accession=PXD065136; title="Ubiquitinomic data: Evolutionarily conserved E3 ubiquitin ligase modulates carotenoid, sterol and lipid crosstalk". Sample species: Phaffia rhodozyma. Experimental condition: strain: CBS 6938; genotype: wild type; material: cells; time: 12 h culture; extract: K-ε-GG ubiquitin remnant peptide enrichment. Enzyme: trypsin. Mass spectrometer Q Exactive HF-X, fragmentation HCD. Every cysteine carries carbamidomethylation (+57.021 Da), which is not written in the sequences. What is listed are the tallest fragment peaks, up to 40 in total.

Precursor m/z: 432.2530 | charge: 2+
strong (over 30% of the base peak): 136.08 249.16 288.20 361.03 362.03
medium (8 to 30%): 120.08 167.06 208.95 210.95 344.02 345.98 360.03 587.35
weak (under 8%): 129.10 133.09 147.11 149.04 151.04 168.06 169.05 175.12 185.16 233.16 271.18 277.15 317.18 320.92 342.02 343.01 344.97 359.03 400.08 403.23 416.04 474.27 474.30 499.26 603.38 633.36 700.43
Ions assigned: 136.08 Imm-Y | 175.12 y1 | 249.16 a2 | 271.18 y2-NH3 | 277.15 b2 | 288.20 y2 | 403.23 y3 | 474.27 y4 | 587.35 y5 | 700.43 y6
Hits:
1. YILADLR - 99%
Formula: C40H66N10O11
Calculated monoisotopic mass: 862.4913 Da
Error: +0.2 ppm
Matched intensity: 34%
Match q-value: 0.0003
Source protein: Argininosuccinate synthase (A0A0F7SMM1)
Protein's organism: Phaffia rhodozyma
Stretches of unproven order: none